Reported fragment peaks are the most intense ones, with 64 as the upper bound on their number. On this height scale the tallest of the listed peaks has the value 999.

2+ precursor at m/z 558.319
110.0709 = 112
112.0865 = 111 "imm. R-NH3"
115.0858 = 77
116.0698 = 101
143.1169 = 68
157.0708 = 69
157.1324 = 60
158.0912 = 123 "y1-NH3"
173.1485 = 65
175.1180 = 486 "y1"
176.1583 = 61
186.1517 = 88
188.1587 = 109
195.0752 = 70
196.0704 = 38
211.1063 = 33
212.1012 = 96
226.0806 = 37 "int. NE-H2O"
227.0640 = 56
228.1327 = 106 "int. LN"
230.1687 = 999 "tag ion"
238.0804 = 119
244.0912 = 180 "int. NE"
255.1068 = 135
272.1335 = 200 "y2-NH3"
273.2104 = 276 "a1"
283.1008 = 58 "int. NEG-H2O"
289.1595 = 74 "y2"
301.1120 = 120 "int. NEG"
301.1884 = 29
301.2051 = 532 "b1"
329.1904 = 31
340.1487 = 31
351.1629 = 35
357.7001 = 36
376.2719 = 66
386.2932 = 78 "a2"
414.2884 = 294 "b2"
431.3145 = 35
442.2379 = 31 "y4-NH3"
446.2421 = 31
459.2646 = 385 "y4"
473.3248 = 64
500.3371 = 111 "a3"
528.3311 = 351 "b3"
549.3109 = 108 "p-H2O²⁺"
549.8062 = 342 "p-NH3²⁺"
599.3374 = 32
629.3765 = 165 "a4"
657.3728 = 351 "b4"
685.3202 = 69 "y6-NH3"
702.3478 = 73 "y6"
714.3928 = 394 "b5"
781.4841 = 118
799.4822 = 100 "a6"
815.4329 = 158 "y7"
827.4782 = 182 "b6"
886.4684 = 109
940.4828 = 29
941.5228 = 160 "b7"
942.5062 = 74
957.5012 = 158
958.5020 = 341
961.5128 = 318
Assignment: (+229.16)-ALNEGINR
Estimated confidence: 99%
Alternative assignments: nothing close
Modified residues: a TMT 6/10/11-plex tag on the N-terminus; Chemical formula: C44[13C]4H83N14[15N]O15; Calculated monoisotopic mass: 1114.6298 Da; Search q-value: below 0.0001; Residues the ladder does not order: none

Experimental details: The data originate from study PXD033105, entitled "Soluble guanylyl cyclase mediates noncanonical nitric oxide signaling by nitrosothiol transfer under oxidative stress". The study covers Mus musculus and Rattus norvegicus. Digestion enzyme: trypsin. Measured on Q Exactive HF.